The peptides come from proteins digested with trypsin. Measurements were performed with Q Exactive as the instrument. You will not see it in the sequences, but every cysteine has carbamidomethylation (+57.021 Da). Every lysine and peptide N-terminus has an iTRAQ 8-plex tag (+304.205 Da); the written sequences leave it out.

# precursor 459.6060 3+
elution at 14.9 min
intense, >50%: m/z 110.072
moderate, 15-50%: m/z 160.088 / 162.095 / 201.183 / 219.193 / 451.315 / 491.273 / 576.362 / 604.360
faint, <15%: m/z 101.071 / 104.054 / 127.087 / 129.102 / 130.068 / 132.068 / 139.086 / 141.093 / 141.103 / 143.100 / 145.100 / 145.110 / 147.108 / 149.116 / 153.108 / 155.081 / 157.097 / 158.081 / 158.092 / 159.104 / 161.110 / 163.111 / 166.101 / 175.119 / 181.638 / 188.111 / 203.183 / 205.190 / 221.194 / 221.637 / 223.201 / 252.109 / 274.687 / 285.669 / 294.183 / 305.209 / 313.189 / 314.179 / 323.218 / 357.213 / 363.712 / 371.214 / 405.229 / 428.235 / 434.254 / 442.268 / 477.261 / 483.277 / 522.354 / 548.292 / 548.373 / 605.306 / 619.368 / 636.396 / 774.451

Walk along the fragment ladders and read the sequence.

A precursor at m/z 459.6060 with charge 3+ means a neutral mass of 1375.796 Da.

Beginning at water plus a proton (19.018), read the y ions from the C-terminus:
y1 451.315: +432.297 = K(+304.21)
y2 522.354: +71.039 = A
y3 636.396: +114.042 = N
Remaining mass between the last y ion and MH+: 740.41 = a gap of unknown composition

The b ions, taken from the N-terminus, build up from a proton (1.007):
b1 434.254: +433.247 = E with the terminal +304.21
b2 491.273: +57.019 = G
b3 604.360: +113.087 = L/I

Across the two ladders, b 604.360 to the complement of y 636.396: 137.05 = H

Matched peptide: EGLHNAK. Calculated mass: 1375.803 Da. Caveat: nothing in these steps tells L from I.

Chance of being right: 99%
Assignments: y1 451.315, y2 522.354, y3 636.396, b1 434.254, b2 491.273, b3 604.360, b4++ 371.214, b5++ 428.235, y3-NH3 619.368, a3 576.362, Imm-H 110.072, intact tag 305.209